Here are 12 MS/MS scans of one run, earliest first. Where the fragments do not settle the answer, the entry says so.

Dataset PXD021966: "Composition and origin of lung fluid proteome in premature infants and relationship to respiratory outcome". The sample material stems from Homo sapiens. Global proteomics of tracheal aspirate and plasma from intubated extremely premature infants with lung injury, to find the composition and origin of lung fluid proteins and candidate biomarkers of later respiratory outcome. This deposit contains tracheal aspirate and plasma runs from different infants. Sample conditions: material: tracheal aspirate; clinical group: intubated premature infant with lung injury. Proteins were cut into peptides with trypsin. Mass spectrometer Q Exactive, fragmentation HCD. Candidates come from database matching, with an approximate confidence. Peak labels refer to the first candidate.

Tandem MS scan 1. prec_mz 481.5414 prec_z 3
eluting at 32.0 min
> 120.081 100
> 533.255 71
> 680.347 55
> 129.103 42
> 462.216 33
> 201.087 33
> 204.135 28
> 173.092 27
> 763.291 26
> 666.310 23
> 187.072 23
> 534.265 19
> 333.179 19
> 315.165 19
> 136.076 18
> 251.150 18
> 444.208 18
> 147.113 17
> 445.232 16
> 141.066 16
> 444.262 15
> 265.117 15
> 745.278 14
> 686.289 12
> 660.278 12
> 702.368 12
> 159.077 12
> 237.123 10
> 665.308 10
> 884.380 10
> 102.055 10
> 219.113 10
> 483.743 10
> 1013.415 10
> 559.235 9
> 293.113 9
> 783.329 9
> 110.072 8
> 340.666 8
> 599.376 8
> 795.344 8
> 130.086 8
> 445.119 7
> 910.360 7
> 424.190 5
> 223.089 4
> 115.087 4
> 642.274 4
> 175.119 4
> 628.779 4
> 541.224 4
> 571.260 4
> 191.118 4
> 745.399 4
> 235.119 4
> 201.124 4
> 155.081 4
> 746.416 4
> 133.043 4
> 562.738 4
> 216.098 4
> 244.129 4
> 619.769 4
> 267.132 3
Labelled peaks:
147.113  y1+ +K
204.135  y2+ +G
333.179  y3+ +E
462.216  y4+ +E
533.255  y5+ +A
267.132  y5++
340.666  y6++ +F
783.329  y7+ +C
884.380  y8+ +T
1013.415  y9+ +E
571.260  y10++ +K
628.779  y11++ +D
686.289  y12++ +D
187.072  b2+ +AD
559.235  b5+ +DKE
660.278  b6+ +T
763.291  b7+ +C
910.360  b8+ +F
129.103  y1-H2O+
130.086  y1-NH3+
315.165  y3-H2O+
444.208  y4-H2O+
619.769  y11-H2O++
541.224  b5-H2O+
642.274  b6-H2O+
745.278  b7-H2O+
159.077  a2+
173.092  internal AE-CO
191.118  internal FA-CO
201.087  internal AE
219.113  internal FA
244.129  internal DK
102.055  Imm-E
120.081  Imm-F
Leading candidate: ADDKETCFAEEGK
Probability correct: 0.99
Molecular formula: C59H91N15O25S
Share of listed intensity explained: 65%
Bonds covered: 12 of 12
Protein: Albumin (ALB, P02768)
Residues: 585-597

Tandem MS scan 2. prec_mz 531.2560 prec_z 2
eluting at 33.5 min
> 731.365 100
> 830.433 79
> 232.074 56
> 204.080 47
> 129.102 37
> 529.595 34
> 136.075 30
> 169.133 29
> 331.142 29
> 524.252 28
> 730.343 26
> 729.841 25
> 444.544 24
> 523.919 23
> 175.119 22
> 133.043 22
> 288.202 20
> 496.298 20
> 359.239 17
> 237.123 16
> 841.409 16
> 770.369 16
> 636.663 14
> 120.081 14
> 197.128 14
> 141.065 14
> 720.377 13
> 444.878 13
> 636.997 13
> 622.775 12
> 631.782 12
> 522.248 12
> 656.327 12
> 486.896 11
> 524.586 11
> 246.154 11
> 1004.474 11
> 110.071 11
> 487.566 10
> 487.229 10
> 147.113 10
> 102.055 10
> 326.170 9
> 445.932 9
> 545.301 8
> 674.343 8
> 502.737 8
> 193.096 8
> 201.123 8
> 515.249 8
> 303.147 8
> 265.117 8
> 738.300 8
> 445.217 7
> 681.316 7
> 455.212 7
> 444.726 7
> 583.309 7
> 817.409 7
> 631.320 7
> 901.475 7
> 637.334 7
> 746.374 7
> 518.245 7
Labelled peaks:
175.119  y1+ +R
288.202  y2+ +L
545.301  y4+ +QE
674.343  y5+ +E
731.365  y6+ +G
830.433  y7+ +V
901.475  y8+ +A
232.074  b2+ +C[Carbamidomethyl]A
331.142  b3+ +V
656.327  y5-H2O+
133.043  a1+
204.080  a2+
303.147  a3+
522.248  precursor-H2O++
102.055  Imm-E
Leading candidate: C[Carbamidomethyl]AVGEQELR
Probability correct: 0.99
Molecular formula: C42H72N14O16S
Share of listed intensity explained: 39%
Bonds covered: 7 of 8
Protein: Lactotransferrin (LTF, P02788)
Residues: 367-375

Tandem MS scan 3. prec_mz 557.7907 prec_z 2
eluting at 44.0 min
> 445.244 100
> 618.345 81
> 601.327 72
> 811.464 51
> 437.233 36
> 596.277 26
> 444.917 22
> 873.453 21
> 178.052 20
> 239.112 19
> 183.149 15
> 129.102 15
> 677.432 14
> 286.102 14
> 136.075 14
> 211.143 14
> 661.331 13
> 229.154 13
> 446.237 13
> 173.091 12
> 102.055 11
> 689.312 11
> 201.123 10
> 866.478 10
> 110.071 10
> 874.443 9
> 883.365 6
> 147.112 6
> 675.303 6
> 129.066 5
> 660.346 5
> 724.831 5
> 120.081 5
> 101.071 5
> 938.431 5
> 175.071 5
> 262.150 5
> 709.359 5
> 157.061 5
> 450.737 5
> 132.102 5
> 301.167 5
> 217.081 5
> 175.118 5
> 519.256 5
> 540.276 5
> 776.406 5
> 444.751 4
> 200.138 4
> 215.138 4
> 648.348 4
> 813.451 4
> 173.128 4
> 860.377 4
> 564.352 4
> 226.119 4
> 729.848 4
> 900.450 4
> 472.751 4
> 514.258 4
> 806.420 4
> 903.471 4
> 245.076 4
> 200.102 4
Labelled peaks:
175.118  y1+ +R
262.150  y2+ +S
601.327  y5+ +PLE
301.167  y5++
811.464  y7+ +PI
175.071  b2+ +SS
157.061  b2-H2O+
286.102  b3-H2O+
102.055  Imm-E
Leading candidate: SSEPIPLESR
Probability correct: 0.99
Molecular formula: C47H79N13O18
Share of listed intensity explained: 21%
Bonds covered: 5 of 9
Protein: Alpha-S1-casein (CSN1S1, P47710)
Residues: 33-42

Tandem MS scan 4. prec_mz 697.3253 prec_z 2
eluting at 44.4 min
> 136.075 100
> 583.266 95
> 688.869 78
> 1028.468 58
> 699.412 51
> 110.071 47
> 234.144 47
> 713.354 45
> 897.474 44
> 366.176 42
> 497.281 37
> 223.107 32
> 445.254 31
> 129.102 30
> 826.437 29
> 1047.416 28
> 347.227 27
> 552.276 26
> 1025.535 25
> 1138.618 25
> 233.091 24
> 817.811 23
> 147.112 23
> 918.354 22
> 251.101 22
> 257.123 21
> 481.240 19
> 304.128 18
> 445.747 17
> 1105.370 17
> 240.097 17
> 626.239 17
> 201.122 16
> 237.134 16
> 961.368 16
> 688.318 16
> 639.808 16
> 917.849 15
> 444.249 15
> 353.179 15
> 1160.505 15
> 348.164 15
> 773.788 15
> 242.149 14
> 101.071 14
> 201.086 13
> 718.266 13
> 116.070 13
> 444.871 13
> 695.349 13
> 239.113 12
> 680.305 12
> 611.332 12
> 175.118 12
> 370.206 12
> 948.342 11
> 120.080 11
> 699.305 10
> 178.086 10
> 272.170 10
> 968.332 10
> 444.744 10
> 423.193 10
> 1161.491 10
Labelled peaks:
147.112  y1+ +K
234.144  y2+ +S
347.227  y3+ +L
1028.468  y9+
583.266  y10++ +H
639.808  y11++ +L
366.176  b3+ +DLH
423.193  b4+ +G
948.342  b8+
1047.416  b9+ +V
1160.505  b10+ +L
129.102  y1-H2O+
348.164  b3-H2O+
201.122  a2+
688.318  precursor-H2O++
110.071  Imm-H
136.075  Imm-Y
Leading candidate: DLHGDC[Carbamidomethyl]SYVLSK
Probability correct: 0.99
Molecular formula: C59H92N16O21S
Share of listed intensity explained: 38%
Bonds covered: 8 of 11
Protein: Mucin-5B (MUC5B, Q9HC84)
Residues: 442-453

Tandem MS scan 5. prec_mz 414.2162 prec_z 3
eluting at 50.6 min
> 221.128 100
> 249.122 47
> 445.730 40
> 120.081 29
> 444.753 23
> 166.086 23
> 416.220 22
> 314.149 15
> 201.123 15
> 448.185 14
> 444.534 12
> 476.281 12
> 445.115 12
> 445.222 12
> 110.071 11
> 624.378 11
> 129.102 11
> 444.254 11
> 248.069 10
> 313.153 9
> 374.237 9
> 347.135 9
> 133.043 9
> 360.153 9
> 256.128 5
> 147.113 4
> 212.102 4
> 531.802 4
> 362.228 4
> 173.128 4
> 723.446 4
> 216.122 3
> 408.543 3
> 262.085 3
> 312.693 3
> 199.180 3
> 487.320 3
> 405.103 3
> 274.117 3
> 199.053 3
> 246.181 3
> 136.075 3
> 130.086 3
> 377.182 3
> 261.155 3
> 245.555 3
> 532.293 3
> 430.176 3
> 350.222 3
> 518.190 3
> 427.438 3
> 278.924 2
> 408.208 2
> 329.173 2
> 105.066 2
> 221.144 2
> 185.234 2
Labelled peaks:
147.113  y1+ +K
261.155  y2+ +N
374.237  y3+ +L
487.320  y4+ +I
624.378  y5+ +H
312.693  y5++
723.446  y6+ +V
362.228  y6++
476.281  y8++ +DI
405.103  b3+ +C[Carbamidomethyl]ED
518.190  b4+ +I
129.102  y1-H2O+
130.086  y1-NH3+
531.802  y9-H2O++
532.293  y9-NH3++
133.043  a1+
262.085  a2+
408.208  precursor-H2O+++
408.543  precursor-NH3+++
110.071  Imm-H
Leading candidate: C[Carbamidomethyl]EDIVHILNK
Probability correct: 0.99
Molecular formula: C53H89N15O17S
Share of listed intensity explained: 19%
Bonds covered: 8 of 9
Protein: Pulmonary surfactant-associated protein B (SFTPB, P07988)
Residues: 72-81

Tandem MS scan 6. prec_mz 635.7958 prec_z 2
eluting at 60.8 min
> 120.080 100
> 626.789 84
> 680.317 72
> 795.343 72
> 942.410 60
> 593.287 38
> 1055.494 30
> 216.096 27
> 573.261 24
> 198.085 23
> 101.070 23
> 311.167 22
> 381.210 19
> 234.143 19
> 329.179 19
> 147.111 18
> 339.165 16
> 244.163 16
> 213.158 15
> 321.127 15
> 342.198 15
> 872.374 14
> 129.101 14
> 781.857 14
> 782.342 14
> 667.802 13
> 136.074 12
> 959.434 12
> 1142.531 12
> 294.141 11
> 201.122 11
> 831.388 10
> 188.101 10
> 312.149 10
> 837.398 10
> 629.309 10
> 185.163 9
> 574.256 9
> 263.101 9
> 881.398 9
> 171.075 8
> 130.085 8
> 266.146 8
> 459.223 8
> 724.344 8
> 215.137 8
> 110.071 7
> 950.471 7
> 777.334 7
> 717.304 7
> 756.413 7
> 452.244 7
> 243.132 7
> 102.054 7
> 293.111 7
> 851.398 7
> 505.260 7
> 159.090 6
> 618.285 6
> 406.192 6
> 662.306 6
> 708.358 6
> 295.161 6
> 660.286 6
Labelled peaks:
147.111  y1+ +K
234.143  y2+ +S
381.210  y3+ +F
593.287  y5+ +PD
680.317  y6+ +S
795.343  y7+ +D
942.410  y8+ +F
1055.494  y9+ +L
1142.531  y10+ +S
216.096  b2+ +QS
329.179  b3+ +L
129.101  y1-H2O+
130.085  y1-NH3+
662.306  y6-H2O+
777.334  y7-H2O+
198.085  b2-H2O+
311.167  b3-H2O+
312.149  b3-NH3+
459.223  b4-NH3+
573.261  b5-H2O+
660.286  b6-H2O+
872.374  b8-H2O+
101.070  a1+
188.101  a2+
626.789  precursor-H2O++
201.122  internal SL
263.101  internal FD
120.080  Imm-F
Leading candidate: QSLFDSPDFSK
Probability correct: 0.99
Molecular formula: C57H83N13O20
Share of listed intensity explained: 69%
Bonds covered: 9 of 10
Protein: Pigment epithelium-derived factor (SERPINF1, P36955)
Residues: 335-345

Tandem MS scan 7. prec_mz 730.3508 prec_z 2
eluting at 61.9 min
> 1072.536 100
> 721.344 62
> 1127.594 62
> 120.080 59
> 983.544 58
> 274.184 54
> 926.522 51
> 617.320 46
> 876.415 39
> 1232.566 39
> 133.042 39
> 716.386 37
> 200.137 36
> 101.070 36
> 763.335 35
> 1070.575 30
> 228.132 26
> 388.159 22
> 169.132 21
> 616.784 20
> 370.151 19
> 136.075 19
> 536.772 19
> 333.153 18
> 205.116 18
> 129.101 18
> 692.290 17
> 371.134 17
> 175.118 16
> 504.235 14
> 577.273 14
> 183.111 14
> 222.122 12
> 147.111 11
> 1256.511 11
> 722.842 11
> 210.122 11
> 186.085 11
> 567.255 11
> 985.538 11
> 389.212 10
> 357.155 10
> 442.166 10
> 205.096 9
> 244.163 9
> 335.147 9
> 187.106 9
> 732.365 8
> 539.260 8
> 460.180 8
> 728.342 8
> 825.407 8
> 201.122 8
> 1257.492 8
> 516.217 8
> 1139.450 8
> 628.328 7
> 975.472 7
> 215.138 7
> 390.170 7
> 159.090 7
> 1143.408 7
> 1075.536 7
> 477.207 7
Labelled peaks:
175.118  y1+ +R
335.147  y2+ +C[Carbamidomethyl]
577.273  y4+ +IE
692.290  y5+ +D
763.335  y6+ +A
876.415  y7+ +L
975.472  y8+ +V
1072.536  y9+ +P
536.772  y9++
1232.566  y10+ +C[Carbamidomethyl]
616.784  y10++
228.132  b2+ +QV
388.159  b3+ +C[Carbamidomethyl]
210.122  b2-H2O+
370.151  b3-H2O+
371.134  b3-NH3+
567.255  b5-NH3+
101.070  a1+
200.137  a2+
721.344  precursor-H2O++
357.155  internal VC[Carbamidomethyl]P
133.042  Imm-C(cam)
Leading candidate: QVC[Carbamidomethyl]PVLADIEC[Carbamidomethyl]R
Probability correct: 0.99
Molecular formula: C60H102N18O20S2
Share of listed intensity explained: 44%
Bonds covered: 9 of 11
Protein: Mucin-5B (MUC5B, Q9HC84)
Residues: 1370-1381

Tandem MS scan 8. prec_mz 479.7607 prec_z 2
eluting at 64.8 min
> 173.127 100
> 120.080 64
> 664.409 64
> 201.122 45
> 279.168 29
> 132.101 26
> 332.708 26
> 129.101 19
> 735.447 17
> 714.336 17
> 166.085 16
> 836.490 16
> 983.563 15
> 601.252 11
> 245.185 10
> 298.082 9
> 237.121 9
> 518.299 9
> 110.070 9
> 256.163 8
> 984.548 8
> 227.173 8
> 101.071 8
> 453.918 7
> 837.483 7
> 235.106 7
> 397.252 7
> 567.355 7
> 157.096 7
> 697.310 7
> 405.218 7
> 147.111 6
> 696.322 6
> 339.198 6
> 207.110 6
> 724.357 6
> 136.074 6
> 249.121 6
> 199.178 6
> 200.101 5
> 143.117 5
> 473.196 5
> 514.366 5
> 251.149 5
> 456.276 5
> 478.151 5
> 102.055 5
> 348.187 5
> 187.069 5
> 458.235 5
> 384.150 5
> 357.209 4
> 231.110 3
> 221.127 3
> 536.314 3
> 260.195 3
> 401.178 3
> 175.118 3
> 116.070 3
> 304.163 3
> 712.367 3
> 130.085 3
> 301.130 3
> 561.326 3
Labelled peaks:
132.101  y1+ +L
245.185  y2+ +L
187.069  b2+ +AD
473.196  b5+ +SQA
601.252  b6+ +Q
714.336  b7+ +L
227.173  y2-H2O+
384.150  b4-H2O+
696.322  b7-H2O+
697.310  b7-NH3+
101.071  Imm-Q
Leading candidate: ADSQAQLLL
Probability correct: 0.85
Molecular formula: C41H71N11O15
Share of listed intensity explained: 14%
Bonds covered: 5 of 8
Protein: Angiotensinogen (AGT, P01019)
Residues: 188-196

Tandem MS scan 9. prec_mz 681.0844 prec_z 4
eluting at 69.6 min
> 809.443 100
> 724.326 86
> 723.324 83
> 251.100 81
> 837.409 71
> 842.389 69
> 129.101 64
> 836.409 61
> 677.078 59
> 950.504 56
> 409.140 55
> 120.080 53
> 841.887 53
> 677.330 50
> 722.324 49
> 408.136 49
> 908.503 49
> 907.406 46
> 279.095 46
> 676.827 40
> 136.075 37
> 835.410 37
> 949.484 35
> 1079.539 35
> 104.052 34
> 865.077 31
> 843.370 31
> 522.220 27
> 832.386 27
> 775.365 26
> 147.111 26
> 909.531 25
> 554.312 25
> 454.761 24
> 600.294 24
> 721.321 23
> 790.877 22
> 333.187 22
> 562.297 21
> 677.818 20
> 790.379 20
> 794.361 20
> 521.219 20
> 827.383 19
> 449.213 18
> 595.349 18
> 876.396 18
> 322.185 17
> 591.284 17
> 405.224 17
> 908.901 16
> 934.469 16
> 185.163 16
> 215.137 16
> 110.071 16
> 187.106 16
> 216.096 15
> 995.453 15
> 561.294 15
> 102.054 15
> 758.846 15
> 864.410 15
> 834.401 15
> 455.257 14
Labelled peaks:
147.111  y1+ +K
790.379  y13++
841.887  y14++ +C
907.406  y15++ +M
595.349  b5+
809.443  b7+ +VD
405.224  b7++
908.503  b8+ +V
454.761  b8++
129.101  y1-H2O+
790.877  b14-H2O++
185.163  a2+
676.827  precursor-NH3++++
102.054  Imm-E
104.052  Imm-M
110.071  Imm-H
120.080  Imm-F
677.078  precursor-NH3++++ isotope
677.330  precursor-NH3++++ 2nd isotope
842.389  y14++ isotope
Leading candidate: LVRPEVDVMCTAFHDNEETFLKK
Probability correct: 0.90
Molecular formula: C120H189N31O37S2
Share of listed intensity explained: 36%
Bonds covered: 6 of 22
Protein: Albumin (ALB, P02768)
Residues: 139-161

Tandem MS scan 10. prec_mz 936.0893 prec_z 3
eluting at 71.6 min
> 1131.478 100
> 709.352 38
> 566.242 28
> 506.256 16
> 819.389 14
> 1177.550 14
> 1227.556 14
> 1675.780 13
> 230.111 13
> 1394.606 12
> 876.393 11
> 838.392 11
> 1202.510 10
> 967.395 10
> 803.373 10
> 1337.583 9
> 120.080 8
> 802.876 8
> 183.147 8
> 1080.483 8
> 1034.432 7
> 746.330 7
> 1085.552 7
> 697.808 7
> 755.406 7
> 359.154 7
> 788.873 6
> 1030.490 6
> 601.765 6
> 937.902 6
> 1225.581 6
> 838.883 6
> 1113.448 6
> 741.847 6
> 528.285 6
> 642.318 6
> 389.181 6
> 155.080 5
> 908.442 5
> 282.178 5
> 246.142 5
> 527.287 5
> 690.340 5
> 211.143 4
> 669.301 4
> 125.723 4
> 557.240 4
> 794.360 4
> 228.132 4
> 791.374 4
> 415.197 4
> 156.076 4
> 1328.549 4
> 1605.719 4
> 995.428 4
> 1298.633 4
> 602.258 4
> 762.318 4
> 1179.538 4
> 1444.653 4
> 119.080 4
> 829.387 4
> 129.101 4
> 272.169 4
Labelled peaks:
1080.483  b9+
1227.556  b10+ +F
642.318  b6-H2O+
120.080  Imm-F
Leading candidate: KSDESLEQYFYSFVAM[Oxidation]C[Carbamidomethyl]RNVC[Carbamidomethyl]R as its M+1 isotope
Probability correct: 0.25

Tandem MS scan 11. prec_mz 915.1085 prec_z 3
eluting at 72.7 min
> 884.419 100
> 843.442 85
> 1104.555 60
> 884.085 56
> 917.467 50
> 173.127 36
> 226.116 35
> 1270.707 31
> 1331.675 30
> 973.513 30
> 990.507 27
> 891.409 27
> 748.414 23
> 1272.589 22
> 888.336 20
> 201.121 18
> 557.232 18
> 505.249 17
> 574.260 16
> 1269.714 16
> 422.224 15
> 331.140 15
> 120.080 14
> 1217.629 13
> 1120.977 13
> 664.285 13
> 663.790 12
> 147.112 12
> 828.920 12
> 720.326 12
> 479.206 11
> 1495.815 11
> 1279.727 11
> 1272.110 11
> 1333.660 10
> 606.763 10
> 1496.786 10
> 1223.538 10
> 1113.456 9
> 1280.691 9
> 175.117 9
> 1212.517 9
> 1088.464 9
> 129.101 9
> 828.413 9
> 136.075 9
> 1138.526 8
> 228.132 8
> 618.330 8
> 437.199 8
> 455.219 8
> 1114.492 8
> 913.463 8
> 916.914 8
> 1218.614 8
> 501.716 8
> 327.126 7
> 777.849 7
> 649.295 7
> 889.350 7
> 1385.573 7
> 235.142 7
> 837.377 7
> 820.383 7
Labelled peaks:
175.117  y1+ +R
505.249  y4+ +GLC[Carbamidomethyl]
618.330  y5+ +L
843.442  y7+ +PQ
422.224  y7++
990.507  y8+ +F
1104.555  y9+ +N
1217.629  y10+ +I
1331.675  y11+ +N
201.121  b2+ +SL
1088.464  b10+
820.383  b15++
173.127  a2+
327.126  internal PND
331.140  internal GLC[Carbamidomethyl]
455.219  internal PNDK
120.080  Imm-F
Leading candidate: SLPNDKEGSC[Carbamidomethyl]PQVNINFPQLGLC[Carbamidomethyl]R
Probability correct: 0.90
Molecular formula: C116H187N35O38S2
Share of listed intensity explained: 33%
Bonds covered: 10 of 23
Protein: WAP four-disulfide core domain protein 2 (WFDC2, Q14508)
Residues: 71-94

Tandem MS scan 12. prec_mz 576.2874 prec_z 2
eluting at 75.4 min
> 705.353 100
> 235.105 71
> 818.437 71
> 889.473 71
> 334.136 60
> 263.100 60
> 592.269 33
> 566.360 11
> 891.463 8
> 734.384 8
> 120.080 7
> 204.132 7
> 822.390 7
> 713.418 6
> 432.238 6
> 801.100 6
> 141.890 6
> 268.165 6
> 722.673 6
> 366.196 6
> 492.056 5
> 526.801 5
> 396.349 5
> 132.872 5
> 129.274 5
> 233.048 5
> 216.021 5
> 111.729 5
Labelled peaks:
204.132  y2+ +GK
432.238  y4+ +LD
592.269  y5+ +C[Carbamidomethyl]
705.353  y6+ +L
818.437  y7+ +L
889.473  y8+ +A
263.100  b2+ +DF
334.136  b3+ +A
235.105  a2+
120.080  Imm-F
Leading candidate: DFALLC[Carbamidomethyl]LDGK
Probability correct: 0.99
Molecular formula: C51H82N12O16S
Share of listed intensity explained: 82%
Bonds covered: 6 of 9
Protein: Lactotransferrin (LTF, P02788)
Residues: 589-598